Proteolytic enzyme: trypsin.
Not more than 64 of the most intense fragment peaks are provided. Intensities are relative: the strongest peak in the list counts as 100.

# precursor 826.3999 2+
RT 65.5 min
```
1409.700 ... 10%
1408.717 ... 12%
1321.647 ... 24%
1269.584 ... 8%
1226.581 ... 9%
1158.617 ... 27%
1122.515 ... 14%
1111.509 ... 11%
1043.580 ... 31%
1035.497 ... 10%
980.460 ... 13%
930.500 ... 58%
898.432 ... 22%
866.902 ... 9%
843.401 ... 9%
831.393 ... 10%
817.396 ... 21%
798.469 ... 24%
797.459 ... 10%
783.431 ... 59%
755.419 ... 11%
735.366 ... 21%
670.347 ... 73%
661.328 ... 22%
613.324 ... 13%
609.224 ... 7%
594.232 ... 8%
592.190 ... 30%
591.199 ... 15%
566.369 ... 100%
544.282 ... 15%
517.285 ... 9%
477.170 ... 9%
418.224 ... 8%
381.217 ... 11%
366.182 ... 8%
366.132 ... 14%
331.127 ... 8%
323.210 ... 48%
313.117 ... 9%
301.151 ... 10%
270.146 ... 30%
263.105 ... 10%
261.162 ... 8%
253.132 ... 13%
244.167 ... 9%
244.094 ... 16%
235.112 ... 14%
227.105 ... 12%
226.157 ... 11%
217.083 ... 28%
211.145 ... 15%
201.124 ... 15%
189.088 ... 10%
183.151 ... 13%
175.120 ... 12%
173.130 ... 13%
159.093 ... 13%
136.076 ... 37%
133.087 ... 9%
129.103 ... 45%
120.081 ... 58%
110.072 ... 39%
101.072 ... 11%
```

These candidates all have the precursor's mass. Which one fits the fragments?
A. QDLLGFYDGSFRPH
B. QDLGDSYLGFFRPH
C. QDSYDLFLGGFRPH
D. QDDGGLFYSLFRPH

C, i.e. QDSYDLFLGGFRPH. b and y ions matched to peaks: 3 for A, 3 for B, 12 for C and 3 for D.

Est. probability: 0.99
Peak annotations:
101.072 a1
110.072 imm(H)
120.081 imm(F)
136.076 imm(Y)
244.094 b2
253.132 y2
261.162 internal LF
313.117 b3-H2O
331.127 b3
366.132 internal DSY
418.224 internal GGFR
477.170 b4-NH3
591.199 b5-H2O
592.190 b5-NH3
609.224 b5
613.324 y5
661.328 y11++
670.347 y6
783.431 y7
817.396 prec-H2O++
930.500 y8
1043.580 y9
1158.617 y10
1408.717 y12